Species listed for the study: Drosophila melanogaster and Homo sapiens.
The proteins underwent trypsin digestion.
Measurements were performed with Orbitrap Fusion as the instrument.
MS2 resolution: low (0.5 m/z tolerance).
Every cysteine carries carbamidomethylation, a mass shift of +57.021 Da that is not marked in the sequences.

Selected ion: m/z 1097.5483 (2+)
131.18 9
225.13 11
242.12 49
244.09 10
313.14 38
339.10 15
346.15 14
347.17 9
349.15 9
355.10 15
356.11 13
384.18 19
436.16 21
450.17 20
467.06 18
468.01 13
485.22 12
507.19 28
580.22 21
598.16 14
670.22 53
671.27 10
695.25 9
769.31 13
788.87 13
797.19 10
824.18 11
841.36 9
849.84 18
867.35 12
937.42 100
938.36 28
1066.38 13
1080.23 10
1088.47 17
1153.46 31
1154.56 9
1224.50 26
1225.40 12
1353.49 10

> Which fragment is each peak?
y3 at 349.15 | y4 at 436.16 | y5 at 507.19 | y6 at 670.22 | y7 at 769.31 | y9 at 937.42 | y10 at 1066.38 | y11 at 1153.46 | y12 at 1224.50 | y13 at 1353.49 | b2 at 242.12 | b3 at 313.14 | b4 at 384.18 | b5 at 485.22 | b6 at 598.16 | b8 at 841.36 | b2-NH3 at 225.13 | b5-H2O at 467.06 | b6-H2O at 580.22 | b7-NH3 at 695.25 | prec-H2O++ at 1088.47 | y6 isotope at 671.27 | y9 isotope at 938.36 | y11 isotope at 1154.56 | y12 isotope at 1225.40

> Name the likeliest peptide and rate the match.
LQAATLNEEASEPAVYASTTK, very high, 99%

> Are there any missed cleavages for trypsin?
Missed cleavages: none.